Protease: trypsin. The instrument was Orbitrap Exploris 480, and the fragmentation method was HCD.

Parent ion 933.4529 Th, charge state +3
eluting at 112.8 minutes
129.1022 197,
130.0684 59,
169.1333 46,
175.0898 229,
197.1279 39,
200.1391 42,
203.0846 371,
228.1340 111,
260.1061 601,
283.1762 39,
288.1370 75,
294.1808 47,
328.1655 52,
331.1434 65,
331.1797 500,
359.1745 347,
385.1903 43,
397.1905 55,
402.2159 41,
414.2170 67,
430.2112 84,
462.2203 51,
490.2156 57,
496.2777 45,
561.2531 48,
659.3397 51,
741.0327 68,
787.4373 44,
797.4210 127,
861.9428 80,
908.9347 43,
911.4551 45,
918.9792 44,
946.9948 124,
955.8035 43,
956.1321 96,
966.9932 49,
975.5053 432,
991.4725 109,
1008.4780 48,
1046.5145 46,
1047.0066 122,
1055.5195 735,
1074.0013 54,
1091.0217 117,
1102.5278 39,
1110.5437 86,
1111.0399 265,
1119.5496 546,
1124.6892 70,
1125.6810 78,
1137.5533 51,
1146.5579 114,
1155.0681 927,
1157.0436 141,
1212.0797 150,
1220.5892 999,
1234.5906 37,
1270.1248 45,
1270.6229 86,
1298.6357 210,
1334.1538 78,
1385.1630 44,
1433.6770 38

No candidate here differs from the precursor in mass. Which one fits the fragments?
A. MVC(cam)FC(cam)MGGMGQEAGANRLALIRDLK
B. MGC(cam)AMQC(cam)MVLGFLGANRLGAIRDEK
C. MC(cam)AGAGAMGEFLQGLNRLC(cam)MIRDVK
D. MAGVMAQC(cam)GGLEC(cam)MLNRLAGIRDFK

Candidate D, MAGVMAQC(cam)GGLEC(cam)MLNRLAGIRDFK. The b and y ions that match come to 1 for A, 1 for B, 1 for C and 17 for D.

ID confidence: very strong, 99%
Ion assignments:
mz,ion
294.18,y2
797.42,y13^2+
861.94,y14^2+
946.99,y16^2+
975.51,y17^2+
1055.52,y18^2+
1119.55,y19^2+
1155.07,y20^2+
1220.59,y21^2+
1270.12,y22^2+
1298.64,y23^2+
1334.15,y24^2+
203.08,b2
260.11,b3
359.17,b4
490.22,b5
561.25,b6
129.10,y1-H2O
966.99,y17-NH3^2+
1046.51,y18-H2O^2+
1047.01,y18-NH3^2+
1110.54,y19-H2O^2+
1111.04,y19-NH3^2+
1146.56,y20-NH3^2+
1212.08,y21-NH3^2+
175.09,a2
331.18,a4
462.22,a5
200.14,LN-CO internal
228.13,LN internal
288.14,GVM internal
331.14,MAQ internal
430.21,VMAQ internal
1270.62,y22^2+ 13C